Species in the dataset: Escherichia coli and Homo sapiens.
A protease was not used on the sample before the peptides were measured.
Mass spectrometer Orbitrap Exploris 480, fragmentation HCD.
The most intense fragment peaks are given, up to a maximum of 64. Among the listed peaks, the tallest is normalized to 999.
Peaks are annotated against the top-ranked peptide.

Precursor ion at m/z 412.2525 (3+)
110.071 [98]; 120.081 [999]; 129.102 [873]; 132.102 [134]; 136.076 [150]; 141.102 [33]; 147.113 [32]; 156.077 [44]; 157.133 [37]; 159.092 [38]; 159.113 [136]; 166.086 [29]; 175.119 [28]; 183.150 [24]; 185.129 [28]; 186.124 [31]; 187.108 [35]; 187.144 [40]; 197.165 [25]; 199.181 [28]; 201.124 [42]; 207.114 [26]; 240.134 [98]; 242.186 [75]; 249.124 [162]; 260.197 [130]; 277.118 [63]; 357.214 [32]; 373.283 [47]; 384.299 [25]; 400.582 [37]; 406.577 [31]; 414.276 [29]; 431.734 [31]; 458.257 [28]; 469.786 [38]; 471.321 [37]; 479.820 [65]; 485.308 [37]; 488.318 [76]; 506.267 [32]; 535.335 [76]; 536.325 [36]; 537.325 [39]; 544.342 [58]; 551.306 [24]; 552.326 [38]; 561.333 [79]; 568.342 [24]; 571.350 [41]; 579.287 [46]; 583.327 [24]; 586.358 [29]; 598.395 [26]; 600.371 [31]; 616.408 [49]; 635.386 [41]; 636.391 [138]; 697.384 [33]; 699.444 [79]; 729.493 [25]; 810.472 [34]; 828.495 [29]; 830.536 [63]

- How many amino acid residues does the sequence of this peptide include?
  Its length is 10 residues.

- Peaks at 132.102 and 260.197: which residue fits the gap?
  For a gap of 128.095, the match is lysine (K), with residue mass 128.095.

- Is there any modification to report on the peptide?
  No.

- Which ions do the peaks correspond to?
  120.08 (imm. F), 132.10 (y1), 187.14 (y3 2+), 242.19 (y2-H2O), 249.12 (a2), 260.20 (y2), 277.12 (b2), 357.21 (int. LKD), 373.28 (y3), 406.58 (prec-NH3 3+), 431.73 (b7 2+), 479.82 (y8 2+), 485.31 (int. KDLK), 506.27 (b4), 535.34 (y9-H2O 2+), 544.34 (y9 2+), 552.33 (b9 2+), 598.40 (y5-H2O), 616.41 (y5), 729.49 (y6), 830.54 (y7)

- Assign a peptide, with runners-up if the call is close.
  FEKTLKDLKL
Assignment confidence: 99%

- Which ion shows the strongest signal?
  It is imm. F at m/z 120.081: the immonium ion of phenylalanine.